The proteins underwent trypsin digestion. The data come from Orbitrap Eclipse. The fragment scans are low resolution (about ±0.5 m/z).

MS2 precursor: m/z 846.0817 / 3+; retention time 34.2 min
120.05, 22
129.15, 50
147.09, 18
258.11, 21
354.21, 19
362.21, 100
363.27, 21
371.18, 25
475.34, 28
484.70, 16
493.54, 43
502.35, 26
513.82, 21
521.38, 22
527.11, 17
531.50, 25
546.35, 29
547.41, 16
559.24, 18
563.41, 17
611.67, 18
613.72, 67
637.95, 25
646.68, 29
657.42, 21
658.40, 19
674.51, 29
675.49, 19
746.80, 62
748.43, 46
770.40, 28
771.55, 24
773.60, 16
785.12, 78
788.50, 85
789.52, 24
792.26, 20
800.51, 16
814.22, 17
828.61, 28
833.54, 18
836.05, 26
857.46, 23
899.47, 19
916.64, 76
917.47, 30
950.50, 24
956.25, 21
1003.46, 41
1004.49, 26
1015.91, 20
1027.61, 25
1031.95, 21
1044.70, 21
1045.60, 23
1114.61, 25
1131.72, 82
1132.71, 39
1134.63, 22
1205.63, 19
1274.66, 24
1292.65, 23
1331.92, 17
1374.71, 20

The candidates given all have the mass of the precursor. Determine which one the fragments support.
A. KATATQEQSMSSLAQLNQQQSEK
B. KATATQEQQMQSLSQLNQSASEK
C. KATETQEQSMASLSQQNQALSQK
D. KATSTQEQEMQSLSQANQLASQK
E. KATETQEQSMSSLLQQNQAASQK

Option C, KATETQEQSMASLSQQNQALSQK.

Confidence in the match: secure
What each peak is: 129.15 y1-18, 147.09 y1, 362.21 y3, 363.27 y3 13C, 475.34 y4, 502.35 b9^2, 531.50 b5, 546.35 y5, 637.95 b12-18^2, 657.42 y6-17 or y12-18^2, 674.51 y6, 746.80 b14^2, 770.40 b7-18 or y7-18, 788.50 y7 or b7, 899.47 b8-17 or y8-17, 916.64 y8, 917.47 y8 13C, 1003.46 b9 or y18^2, 1027.61 y9-17, 1031.95 b19^2, 1044.70 y9, 1114.61 y10-17, 1131.72 y10, 1132.71 y10 13C, 1134.63 b10, 1205.63 b11, 1274.66 b12-18, 1292.65 b12, 1331.92 y12